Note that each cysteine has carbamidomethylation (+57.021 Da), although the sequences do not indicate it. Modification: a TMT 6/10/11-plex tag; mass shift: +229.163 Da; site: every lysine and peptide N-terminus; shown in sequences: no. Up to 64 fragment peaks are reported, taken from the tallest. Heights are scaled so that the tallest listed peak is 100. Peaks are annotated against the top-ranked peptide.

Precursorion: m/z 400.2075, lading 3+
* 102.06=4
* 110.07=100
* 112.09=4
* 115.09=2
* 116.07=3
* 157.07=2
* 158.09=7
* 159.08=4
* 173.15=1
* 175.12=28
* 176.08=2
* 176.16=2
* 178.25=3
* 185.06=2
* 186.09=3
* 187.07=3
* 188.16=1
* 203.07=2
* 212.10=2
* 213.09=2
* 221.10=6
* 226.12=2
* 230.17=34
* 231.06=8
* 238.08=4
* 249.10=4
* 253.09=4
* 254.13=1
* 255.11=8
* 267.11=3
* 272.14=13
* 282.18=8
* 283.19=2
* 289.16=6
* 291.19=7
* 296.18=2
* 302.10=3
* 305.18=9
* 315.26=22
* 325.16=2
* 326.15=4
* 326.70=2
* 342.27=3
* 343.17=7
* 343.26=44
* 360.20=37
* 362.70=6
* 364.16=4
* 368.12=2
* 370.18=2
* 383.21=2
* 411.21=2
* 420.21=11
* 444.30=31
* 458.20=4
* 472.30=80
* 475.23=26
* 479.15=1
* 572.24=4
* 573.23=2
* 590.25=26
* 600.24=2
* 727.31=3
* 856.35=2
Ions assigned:
ion	m/z
y1 +R	175.12
y2 +N	289.16
y3 +A	360.20
y4 +D	475.23
y5 +D	590.25
y6 +H	727.31
y6 2+	364.16
y7 +E	856.35
b1 +L	343.26
b2 +E	472.30
b3 2+ +H	305.18
b4 2+ +D	362.70
b5 2+ +D	420.21
y1-NH3	158.09
y2-NH3	272.14
y3-NH3	343.17
y4-NH3	458.20
y5-H2O	572.24
y5-NH3	573.23
b3-H2O 2+	296.18
b5-H2O 2+	411.21
a1	315.26
a2	444.30
internal DA-CO	159.08
internal AN	186.09
internal DA	187.07
internal DD-CO	203.07
internal DD	231.06
internal EH-H2O	249.10
internal HD	253.09
internal EH	267.11
internal DDA	302.10
internal HDD	368.12
imm E	102.06
imm H	110.07
imm R-NH3	112.09
cleaved tag	230.17
Putative peptide: LEHDDANR
Estimated probability: 99%
Other contenders: none in contention
Modifications: only the fixed ones
Formula: C46[13C]4H80N15[15N]O18
Theoretical neutral mass: 1197.5941 Da
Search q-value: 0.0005
Order not shown by the fragments: none

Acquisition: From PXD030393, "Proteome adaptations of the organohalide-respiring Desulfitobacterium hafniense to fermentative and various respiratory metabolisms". The sample was obtained from Desulfitobacterium hafniense DCB-2. The sample: strain: DCB-2; material: cells; extract: OFF-Gel peptide fraction; fraction: 02. Digestion enzyme: trypsin. The instrument in this experiment was Orbitrap Fusion Lumos; ions were fragmented by HCD.